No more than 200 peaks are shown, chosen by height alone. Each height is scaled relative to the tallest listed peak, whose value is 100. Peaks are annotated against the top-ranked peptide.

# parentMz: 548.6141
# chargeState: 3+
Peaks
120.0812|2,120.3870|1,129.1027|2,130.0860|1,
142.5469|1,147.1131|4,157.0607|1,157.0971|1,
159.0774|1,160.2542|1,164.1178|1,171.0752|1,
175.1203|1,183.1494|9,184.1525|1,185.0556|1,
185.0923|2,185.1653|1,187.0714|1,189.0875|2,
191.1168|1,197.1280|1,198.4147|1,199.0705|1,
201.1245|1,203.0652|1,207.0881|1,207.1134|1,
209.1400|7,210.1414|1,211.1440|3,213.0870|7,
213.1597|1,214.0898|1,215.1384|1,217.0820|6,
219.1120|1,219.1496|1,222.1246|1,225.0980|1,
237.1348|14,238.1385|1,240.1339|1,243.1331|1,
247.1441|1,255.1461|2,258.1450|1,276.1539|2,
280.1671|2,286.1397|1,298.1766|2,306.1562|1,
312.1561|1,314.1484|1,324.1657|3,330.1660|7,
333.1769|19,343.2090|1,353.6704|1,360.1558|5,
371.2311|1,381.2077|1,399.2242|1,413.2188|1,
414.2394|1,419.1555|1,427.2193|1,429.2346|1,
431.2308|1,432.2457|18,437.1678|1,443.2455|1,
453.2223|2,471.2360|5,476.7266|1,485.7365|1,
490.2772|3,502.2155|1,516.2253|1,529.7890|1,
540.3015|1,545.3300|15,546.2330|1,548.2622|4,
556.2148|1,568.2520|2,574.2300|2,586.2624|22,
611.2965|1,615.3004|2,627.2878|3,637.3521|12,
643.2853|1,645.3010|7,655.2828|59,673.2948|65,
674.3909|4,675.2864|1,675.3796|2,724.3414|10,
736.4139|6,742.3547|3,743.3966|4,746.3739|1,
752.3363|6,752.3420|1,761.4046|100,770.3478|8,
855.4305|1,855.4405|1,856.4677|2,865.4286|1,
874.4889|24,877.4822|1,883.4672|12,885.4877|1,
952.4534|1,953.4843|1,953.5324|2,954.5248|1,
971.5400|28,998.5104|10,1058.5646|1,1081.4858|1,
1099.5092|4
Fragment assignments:
y1 +K: 147.1131
y2 +E: 276.1539
y3 +G: 333.1769
y4 +V: 432.2457
y5 +I: 545.3300
y7 +SE: 761.4046
y7^2+: 381.2077
y8 +I: 874.4889
y9 +P: 971.5400
y10 +S: 1058.5646
y10^2+: 529.7890
b2 +HV: 237.1348
b3 +S: 324.1657
b4 +F: 471.2360
b5 +D: 586.2624
b6 +S: 673.2948
b7 +P: 770.3478
b9^2+ +IS: 485.7365
b10 +E: 1099.5092
y1-H2O: 129.1027
y1-NH3: 130.0860
y2-H2O: 258.1450
y4-H2O: 414.2394
y7-H2O: 743.3966
y8-NH3^2+: 429.2346
y9-H2O: 953.5324
b3-H2O: 306.1562
b4-H2O: 453.2223
b5-H2O: 568.2520
b6-H2O: 655.2828
b7-H2O: 752.3363
b8-H2O: 865.4286
b9-H2O: 952.4534
b9-H2O^2+: 476.7266
b10-H2O: 1081.4858
a2: 209.1400
a6: 645.3010
a7: 742.3547
int(VG): 157.0971
int(GE-CO): 159.0774
int(PI-CO): 183.1494
int(DS-H2O): 185.0556
int(SP): 185.0923
int(IV-CO): 185.1653
int(GE): 187.0714
int(SE-CO): 189.0875
int(SE-H2O): 199.0705
int(IS): 201.1245
int(DS): 203.0652
int(PI): 211.1440
int(IV): 213.1597
int(EI-CO): 215.1384
int(SE): 217.0820
int(EI): 243.1331
int(SPI-H2O): 280.1671
int(VGE): 286.1397
int(SPI): 298.1766
int(ISE-H2O): 312.1561
int(ISE): 330.1660
int(EIVG): 399.2242
int(PISE): 427.2193
int(SFDS): 437.1678
int(PISEI): 540.3015
imm. F: 120.0812
int(PI-CO) M+1: 184.1525
a2 M+1: 210.1414
b2 M+1: 238.1385
Interpretation: HVSFDSPISEIVGEK
How sure: very strong, 99%
Mods: none
Molecular formula: C73H114N18O25
Theoretical neutral mass: 1642.8203 Da
Intensity explained: 81%
Bond coverage: 13 of 14
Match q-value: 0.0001
Taxon: Trichoplusia ni
Precursor neutral mass: 1642.820 Da
Order taken from the database: H1-V2

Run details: Organisms in this study: Spodoptera frugiperda and Trichoplusia ni. Sample conditions: strain: High Five; material: cells; extract: tryptic peptides, high pH reversed-phase prefractionated; method: MaxQuant Andromeda peak list, HCD FTMS. Proteolytic enzyme: trypsin. These are deconvoluted peaks, so an ion of higher charge, the precursor included, can appear at its 1+ m/z.